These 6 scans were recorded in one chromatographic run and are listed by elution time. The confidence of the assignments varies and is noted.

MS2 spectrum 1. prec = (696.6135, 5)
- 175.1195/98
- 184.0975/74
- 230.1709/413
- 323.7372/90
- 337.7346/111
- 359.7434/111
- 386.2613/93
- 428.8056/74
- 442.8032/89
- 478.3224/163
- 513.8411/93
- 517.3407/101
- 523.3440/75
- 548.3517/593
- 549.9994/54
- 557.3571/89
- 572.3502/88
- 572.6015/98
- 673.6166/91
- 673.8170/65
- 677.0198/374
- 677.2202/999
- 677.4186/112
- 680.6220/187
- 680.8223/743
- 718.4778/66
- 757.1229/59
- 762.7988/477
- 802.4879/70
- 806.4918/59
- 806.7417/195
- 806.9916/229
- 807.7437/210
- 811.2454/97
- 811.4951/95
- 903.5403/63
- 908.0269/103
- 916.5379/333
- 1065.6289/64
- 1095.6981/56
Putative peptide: [TMT6plex]-SK[TMT6plex]PLAAS[Phospho]PK[TMT6plex]PGALK[TMT6plex]ESSDK[TMT6plex]VSR
Estimated probability: 90%
Alternatives: none
Cleavages seen: 9 of 21
Assignments: 677.2202 (p-H3PO4^5+ isotope); 548.3517 (b7-H3PO4^2+); 762.7988 (y15^3+); 230.1709 (intact tag); 677.0198 (p-H3PO4^5+); 916.5379 (y13^2+); 478.3224 (b5^2+); 677.4186 (p-H3PO4^5+ 2nd isotope); 359.7434 (y4^2+); 337.7346 (b2^2+); 908.0269 (y13-NH3^2+); 175.1195 (y1); 513.8411 (b6^2+); 386.2613 (b3^2+); 442.8032 (b4^2+); 718.4778 (y4); 1095.6981 (b7-H3PO4); 549.9994 (b9^3+)

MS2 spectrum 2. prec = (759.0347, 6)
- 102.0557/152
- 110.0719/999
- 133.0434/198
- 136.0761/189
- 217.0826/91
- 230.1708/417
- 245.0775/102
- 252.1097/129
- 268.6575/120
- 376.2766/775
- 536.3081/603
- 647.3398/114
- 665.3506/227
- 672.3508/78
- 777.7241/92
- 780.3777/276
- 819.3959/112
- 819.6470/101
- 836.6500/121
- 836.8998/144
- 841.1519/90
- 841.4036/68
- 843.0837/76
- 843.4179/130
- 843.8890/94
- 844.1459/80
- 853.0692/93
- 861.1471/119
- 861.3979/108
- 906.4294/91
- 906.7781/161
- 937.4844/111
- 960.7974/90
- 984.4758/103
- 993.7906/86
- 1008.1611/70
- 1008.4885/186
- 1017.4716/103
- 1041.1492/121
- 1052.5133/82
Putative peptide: [TMT6plex]-TQSIYDDK[TMT6plex]NHRESNS[Phospho]NQC[Carbamidomethyl]VYAAHNSVVIDEC[Carbamidomethyl]K[TMT6plex]
Estimated probability: 20%
Alternatives: [TMT6plex]-TQSIYDDK[TMT6plex]NHRES[Phospho]NSNQC[Carbamidomethyl]VYAAHNSVVIDEC[Carbamidomethyl]K[TMT6plex] [20%]; [TMT6plex]-TQSIYDDK[TMT6plex]NHRESNSNQC[Carbamidomethyl]VYAAHNS[Phospho]VVIDEC[Carbamidomethyl]K[TMT6plex] [20%]
Same sequence; the site is what is uncertain.
Assignments (best match): 110.0719 (H immonium); 376.2766 (y1); 536.3081 (y2); 230.1708 (intact tag); 780.3777 (y4); 665.3506 (y3); 133.0434 (C(cam) immonium); 136.0761 (Y immonium); 102.0557 (E immonium); 252.1097 (NH internal); 268.6575 (y2^2+); 647.3398 (y3-H2O); 937.4844 (b6); 245.0775 (DE internal); 217.0826 (ES internal); 1052.5133 (b7)

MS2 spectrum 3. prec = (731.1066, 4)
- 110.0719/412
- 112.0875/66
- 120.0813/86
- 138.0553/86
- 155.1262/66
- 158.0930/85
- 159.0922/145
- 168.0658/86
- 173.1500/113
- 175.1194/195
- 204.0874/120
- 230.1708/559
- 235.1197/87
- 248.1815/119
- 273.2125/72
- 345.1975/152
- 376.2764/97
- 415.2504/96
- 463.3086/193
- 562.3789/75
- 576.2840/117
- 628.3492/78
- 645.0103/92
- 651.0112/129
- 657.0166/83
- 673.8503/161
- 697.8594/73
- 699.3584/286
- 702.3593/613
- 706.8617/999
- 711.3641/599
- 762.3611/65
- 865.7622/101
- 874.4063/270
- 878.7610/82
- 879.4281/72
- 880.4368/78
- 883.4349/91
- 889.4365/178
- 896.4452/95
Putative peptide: [TMT6plex]-DSSGWS[Phospho]SSK[TMT6plex]DK[TMT6plex]DAYSSFGSR
Estimated probability: 35%
Alternatives: [TMT6plex]-DSSGWSS[Phospho]SK[TMT6plex]DK[TMT6plex]DAYSSFGSR [30%]; [TMT6plex]-DSSGWSSS[Phospho]K[TMT6plex]DK[TMT6plex]DAYSSFGSR [25%]
Same sequence; the site is what is uncertain.
Assignments (best match): 230.1708 (intact tag); 874.4063 (y8); 175.1194 (y1); 673.8503 (y10^2+); 345.1975 (b1); 159.0922 (W immonium); 576.2840 (b4); 120.0813 (F immonium); 158.0930 (y1-NH3); 112.0875 (R-NH3 immonium); 762.3611 (b5)

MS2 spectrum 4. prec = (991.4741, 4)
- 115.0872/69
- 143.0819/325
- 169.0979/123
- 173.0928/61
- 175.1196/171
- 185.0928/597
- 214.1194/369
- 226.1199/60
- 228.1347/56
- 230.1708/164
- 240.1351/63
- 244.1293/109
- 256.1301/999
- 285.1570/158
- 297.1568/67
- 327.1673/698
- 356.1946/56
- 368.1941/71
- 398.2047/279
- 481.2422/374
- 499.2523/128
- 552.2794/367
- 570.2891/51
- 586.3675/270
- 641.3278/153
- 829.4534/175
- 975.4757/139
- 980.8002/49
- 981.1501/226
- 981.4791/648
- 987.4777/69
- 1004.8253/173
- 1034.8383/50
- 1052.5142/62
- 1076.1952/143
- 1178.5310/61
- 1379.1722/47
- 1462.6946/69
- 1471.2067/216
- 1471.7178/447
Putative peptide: [Acetyl]-AAAAATAAAAAAPSGGGGGGEEERLEEK[TMT6plex]S[Phospho]EDQDLQGLR
Estimated probability: 50%
Alternatives: [Acetyl]-AAAAATAAAAAAPS[Phospho]GGGGGGEEERLEEK[TMT6plex]SEDQDLQGLR [40%]
Same sequence; the site is what is uncertain.
Assignments (best match): 256.1301 (b3); 327.1673 (b4); 185.0928 (b2); 481.2422 (b6-H2O); 214.1194 (AAA internal); 552.2794 (b7-H2O); 143.0819 (AA internal); 398.2047 (b5); 586.3675 (y5); 829.4534 (y7); 175.1196 (y1); 230.1708 (intact tag); 285.1570 (AAAA internal); 641.3278 (b8); 499.2523 (b6); 169.0979 (AP internal); 244.1293 (AAT internal); 115.0872 (AA-CO internal); 240.1351 (AAP internal); 173.0928 (AT internal); 226.1199 (AAT-H2O internal); 228.1347 (a3); 570.2891 (b7)

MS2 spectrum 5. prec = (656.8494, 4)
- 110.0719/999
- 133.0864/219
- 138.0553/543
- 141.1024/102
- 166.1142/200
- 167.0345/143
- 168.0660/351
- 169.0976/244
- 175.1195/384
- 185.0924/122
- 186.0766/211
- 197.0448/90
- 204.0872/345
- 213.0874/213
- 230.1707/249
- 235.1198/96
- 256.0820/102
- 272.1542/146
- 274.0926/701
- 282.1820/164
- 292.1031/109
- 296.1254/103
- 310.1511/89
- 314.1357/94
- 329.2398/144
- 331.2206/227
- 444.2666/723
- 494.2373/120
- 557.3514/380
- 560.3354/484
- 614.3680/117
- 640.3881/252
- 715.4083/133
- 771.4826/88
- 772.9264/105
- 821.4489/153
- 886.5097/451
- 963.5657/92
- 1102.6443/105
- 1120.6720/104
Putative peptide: [TMT6plex]-VDLTLDPDTAHPALLLS[Phospho]PDRR
Estimated probability: 90%
Alternatives: none
Cleavages seen: 8 of 20
Assignments: 110.0719 (H immonium); 444.2666 (b2); 560.3354 (y10-H3PO4^2+); 886.5097 (b6); 175.1195 (y1); 557.3514 (b3); 640.3881 (b4-H2O); 230.1707 (intact tag); 169.0976 (PA internal); 331.2206 (y2); 213.0874 (DP internal); 166.1142 (y2^2+); 282.1820 (PAL internal); 272.1542 (y4^2+); 329.2398 (b1); 185.0924 (DP-CO internal); 296.1254 (PDT-H2O internal); 141.1024 (PA-CO internal); 235.1198 (HP internal); 314.1357 (PDT internal); 310.1511 (TAH internal); 771.4826 (b5)

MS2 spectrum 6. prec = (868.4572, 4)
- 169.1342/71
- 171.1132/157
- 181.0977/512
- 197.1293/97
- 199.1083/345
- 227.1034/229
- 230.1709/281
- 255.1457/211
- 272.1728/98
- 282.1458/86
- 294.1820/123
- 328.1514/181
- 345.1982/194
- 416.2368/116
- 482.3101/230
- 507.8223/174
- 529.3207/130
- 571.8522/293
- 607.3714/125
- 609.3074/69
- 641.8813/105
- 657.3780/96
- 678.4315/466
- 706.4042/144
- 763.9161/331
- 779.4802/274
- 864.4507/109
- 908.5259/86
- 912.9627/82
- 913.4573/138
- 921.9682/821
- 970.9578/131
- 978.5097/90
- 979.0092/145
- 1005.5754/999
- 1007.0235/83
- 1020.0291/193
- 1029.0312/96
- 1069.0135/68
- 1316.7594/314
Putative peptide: [TMT6plex]-DAIQK[TMT6plex]QAS[Phospho]EDSNDLTPTLPETPVPLPR
Estimated probability: 98%
Alternatives: none
Cleavages seen: 15 of 26
Assignments: 1005.5754 (y9); 921.9682 (b13-H3PO4^2+); 181.0977 (TP-H2O internal); 678.4315 (y6); 199.1083 (TP internal); 763.9161 (b10-H3PO4^2+); 1316.7594 (y12); 571.8522 (b6^2+); 230.1709 (intact tag); 779.4802 (y7); 482.3101 (y4); 227.1034 (PE internal); 255.1457 (y2-NH3); 345.1982 (b1); 328.1514 (PET internal); 507.8223 (b5^2+); 171.1132 (TP-CO internal); 979.0092 (b14-H3PO4^2+ isotope); 706.4042 (b9-H3PO4^2+); 970.9578 (b13^2+); 529.3207 (b3); 607.3714 (b7^2+); 294.1820 (PVP internal); 416.2368 (b2); 864.4507 (b12-H3PO4^2+); 641.8813 (b8-H3PO4^2+); 272.1728 (y2); 197.1293 (PV internal); 657.3780 (b4); 1029.0312 (b15-H3PO4^2+); 978.5097 (b14-H3PO4^2+); 908.5259 (y8); 169.1342 (PV-CO internal); 1069.0135 (b15-H2O^2+)

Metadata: The biological source of the sample is Mus musculus. Conditions of this sample: method: TMT labelled, phosphopeptide enrichment, LC-MS/MS. The proteins underwent trypsin digestion. Dissociation method: HCD.